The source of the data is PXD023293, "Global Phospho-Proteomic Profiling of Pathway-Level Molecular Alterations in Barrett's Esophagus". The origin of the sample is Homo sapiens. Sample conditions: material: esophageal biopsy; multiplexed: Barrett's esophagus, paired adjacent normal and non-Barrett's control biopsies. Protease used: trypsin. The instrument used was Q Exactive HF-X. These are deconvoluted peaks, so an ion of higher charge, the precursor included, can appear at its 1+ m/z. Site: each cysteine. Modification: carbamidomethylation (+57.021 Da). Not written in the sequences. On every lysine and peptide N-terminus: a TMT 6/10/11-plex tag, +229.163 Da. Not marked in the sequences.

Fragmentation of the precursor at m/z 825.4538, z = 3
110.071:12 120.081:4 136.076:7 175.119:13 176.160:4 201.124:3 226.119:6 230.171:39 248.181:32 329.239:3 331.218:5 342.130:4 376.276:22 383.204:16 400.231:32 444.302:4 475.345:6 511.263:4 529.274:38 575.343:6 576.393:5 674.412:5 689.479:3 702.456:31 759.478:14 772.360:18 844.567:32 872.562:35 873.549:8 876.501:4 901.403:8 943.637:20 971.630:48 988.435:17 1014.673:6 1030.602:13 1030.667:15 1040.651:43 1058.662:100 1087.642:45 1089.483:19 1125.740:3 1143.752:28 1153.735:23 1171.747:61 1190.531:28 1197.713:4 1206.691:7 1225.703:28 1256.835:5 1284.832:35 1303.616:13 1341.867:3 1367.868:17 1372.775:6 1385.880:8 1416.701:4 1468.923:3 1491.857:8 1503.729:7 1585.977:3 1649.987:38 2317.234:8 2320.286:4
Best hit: KDGLVSLLTTSEGADEPQR
P(correct): 99%
Modified residues: only the fixed ones; Precursor error: -1.4 ppm; Matched intensity: 72%; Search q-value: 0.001; Protein's organism: Homo sapiens; Order taken from the database: K1-D2, G13-D15, P17-Q18
What each peak is: 175.119 is y1, 201.124 is internal SL, 226.119 is internal PQ, 230.171 is tag ion, 342.130 is internal DEP, 383.204 is y3-NH3, 400.231 is y3, 511.263 is y4-H2O, 529.274 is y4, 702.456 is b2, 759.478 is b3, 772.360 is y7, 844.567 is a4, 872.562 is b4, 901.403 is y8, 943.637 is a5, 971.630 is b5, 988.435 is y9, 1030.667 is a6, 1040.651 is b6-H2O, 1058.662 is b6, 1089.483 is y10, 1143.752 is a7, 1153.735 is b7-H2O, 1171.747 is b7, 1190.531 is y11, 1256.835 is a8, 1284.832 is b8, 1303.616 is y12, 1367.868 is b9-H2O, 1385.880 is b9, 1416.701 is y13, 1468.923 is b10-H2O, 1503.729 is y14